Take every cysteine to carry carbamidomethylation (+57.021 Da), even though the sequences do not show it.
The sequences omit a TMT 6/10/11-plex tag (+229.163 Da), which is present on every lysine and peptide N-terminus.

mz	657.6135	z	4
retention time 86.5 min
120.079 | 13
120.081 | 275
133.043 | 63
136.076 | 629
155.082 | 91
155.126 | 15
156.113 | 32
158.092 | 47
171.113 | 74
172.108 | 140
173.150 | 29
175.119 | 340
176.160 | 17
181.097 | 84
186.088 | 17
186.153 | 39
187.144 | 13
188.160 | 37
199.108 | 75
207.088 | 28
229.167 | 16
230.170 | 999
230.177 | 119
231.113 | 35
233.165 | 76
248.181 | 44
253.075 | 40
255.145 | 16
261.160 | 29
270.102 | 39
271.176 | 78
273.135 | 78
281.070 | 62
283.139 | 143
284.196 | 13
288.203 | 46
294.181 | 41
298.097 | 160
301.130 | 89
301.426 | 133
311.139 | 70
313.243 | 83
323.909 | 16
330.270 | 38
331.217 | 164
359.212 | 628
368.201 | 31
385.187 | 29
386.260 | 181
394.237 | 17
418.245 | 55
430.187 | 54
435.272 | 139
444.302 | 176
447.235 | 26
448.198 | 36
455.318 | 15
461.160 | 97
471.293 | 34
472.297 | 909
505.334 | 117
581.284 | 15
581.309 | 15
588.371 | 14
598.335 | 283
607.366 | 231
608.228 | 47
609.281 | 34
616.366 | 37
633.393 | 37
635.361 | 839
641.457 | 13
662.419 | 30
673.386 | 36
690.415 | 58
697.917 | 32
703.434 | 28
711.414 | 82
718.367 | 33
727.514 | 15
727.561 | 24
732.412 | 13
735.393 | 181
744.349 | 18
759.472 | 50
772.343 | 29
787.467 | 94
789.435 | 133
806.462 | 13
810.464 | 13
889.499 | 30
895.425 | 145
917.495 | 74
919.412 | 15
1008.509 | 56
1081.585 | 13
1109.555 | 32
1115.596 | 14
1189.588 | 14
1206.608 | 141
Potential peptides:
1) ELYPGQFKPTICHYFIR (99%)
Modifications: only the fixed ones; Elemental formula: C119[13C]8H189N27[15N]2O29S; Share of listed intensity explained: 83%; Bond coverage: 15 of 16; Organism: Mus musculus; Observed mass: 2626.425 Da; Residues the ladder does not order: F7-K8
Fragment matches: [(175.119, "y1"), (288.203, "y2"), (435.272, "y3"), (598.335, "y4"), (735.393, "y5"), (368.201, "y5^2"), (895.425, "y6"), (1008.509, "y7"), (1109.555, "y8"), (1206.608, "y9"), (359.212, "b1"), (472.297, "b2"), (635.361, "b3"), (732.412, "b4"), (789.435, "b5"), (917.495, "b6"), (711.414, "b8^2"), (810.464, "b10^2"), (158.092, "y1-NH3"), (271.176, "y2-NH3"), (418.245, "y3-NH3"), (581.309, "y4-NH3"), (718.367, "y5-NH3"), (1189.588, "y9-NH3"), (331.217, "a1"), (444.302, "a2"), (607.366, "a3"), (889.499, "a6"), (155.082, "internal-PG"), (171.113, "internal-PT-CO"), (181.097, "internal-PT-H2O"), (186.088, "internal-GQ"), (199.108, "internal-PT"), (233.165, "internal-FI-CO"), (261.160, "internal-FI"), (270.102, "internal-CH-CO"), (273.135, "internal-HY-CO"), (283.139, "internal-PGQ"), (298.097, "internal-CH"), (301.130, "internal-HY"), (311.139, "internal-YF"), (448.198, "internal-HYF"), (455.318, "internal-KP"), (461.160, "internal-CHY"), (505.334, "internal-FK"), (608.228, "internal-CHYF"), (609.281, "internal-PTICH"), (633.393, "internal-QFK"), (690.415, "internal-GQFK"), (703.434, "internal-FKPT"), (772.343, "internal-PTICHY"), (787.467, "internal-PGQFK"), (120.081, "immonium F"), (133.043, "immonium C(cam)"), (136.076, "immonium Y"), (230.170, "intact tag")]

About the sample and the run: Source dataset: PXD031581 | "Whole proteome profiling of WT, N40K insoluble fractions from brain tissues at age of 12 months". The sample was taken from Mus musculus. Experimental condition: run type: fraction series; material: hippocampus; time: 12 months of age; extract: RIPA-insoluble fraction (8 M urea, 2% SDS); tmt mix: wild type and N40K transgenic; fraction: 34. Cleavage enzyme: trypsin. Mass spectrometer Q Exactive HF, fragmentation HCD.